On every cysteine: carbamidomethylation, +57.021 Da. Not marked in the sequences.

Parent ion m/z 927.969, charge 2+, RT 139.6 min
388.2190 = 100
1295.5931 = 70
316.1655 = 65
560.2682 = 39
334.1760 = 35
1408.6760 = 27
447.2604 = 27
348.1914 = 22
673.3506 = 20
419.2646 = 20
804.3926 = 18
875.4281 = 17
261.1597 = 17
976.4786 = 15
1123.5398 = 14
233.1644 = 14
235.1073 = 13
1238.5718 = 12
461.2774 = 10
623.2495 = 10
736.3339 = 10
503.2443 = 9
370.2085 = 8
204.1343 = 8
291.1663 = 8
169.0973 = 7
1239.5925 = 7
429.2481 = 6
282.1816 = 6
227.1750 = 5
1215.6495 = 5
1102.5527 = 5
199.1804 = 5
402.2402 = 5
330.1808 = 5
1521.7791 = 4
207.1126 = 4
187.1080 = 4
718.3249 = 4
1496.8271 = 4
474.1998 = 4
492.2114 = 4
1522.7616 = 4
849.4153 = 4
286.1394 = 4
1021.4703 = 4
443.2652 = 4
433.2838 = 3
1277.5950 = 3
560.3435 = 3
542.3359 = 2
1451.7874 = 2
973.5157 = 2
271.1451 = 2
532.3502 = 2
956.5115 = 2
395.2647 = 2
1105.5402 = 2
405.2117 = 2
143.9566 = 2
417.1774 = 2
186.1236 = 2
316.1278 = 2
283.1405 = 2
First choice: VSFLIGDFTAMIGDPSGK
Match confidence: near certain, 99%
Modifications: none
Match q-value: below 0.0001
From protein: Tyrosine--tRNA ligase (tyrS, Q6MNQ2)
Protein positions: 72-89
Organism: Bdellovibrio bacteriovorus
Stretches of unproven order: V1-S2, G17-K18
Annotation: b2-H2O (169.0973) | y2-H2O (186.1236) | b2 (187.1080) | internal-LI-CO (199.1804) | y2 (204.1343) | internal-SF-CO (207.1126) | internal-LI (227.1750) | internal-FL-CO (233.1644) | internal-SF (235.1073) | internal-FL (261.1597) | internal-IGD (286.1394) | y3 (291.1663) | b3-H2O (316.1655) | internal-SFL-H2O (330.1808) | b3 (334.1760) | internal-SFL (348.1914) | y4-H2O (370.2085) | y4 (388.2190) | internal-MIGD (417.1774) | a4 (419.2646) | b4-H2O (429.2481) | b4 (447.2604) | internal-SFLI (461.2774) | y5 (503.2443) | a5 (532.3502) | b5-H2O (542.3359) | y6 (560.2682) | b5 (560.3435) | y7 (673.3506) | y8 (804.3926) | y9 (875.4281) | y10 (976.4786) | y11-H2O (1105.5402) | y11 (1123.5398) | y12 (1238.5718) | y13 (1295.5931) | y14 (1408.6760)

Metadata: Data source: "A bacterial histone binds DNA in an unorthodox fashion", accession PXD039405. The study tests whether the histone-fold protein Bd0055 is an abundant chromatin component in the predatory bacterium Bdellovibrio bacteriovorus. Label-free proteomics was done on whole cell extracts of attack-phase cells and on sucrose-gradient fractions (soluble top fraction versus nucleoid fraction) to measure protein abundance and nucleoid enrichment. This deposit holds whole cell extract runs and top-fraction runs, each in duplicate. Sample conditions: organism: Bdellovibrio bacteriovorus; material: cells; extract: whole cell extract; method: Q Exactive, HCD, 120 min gradient. The proteins underwent trypsin digestion. The spectra were recorded with HCD fragmentation.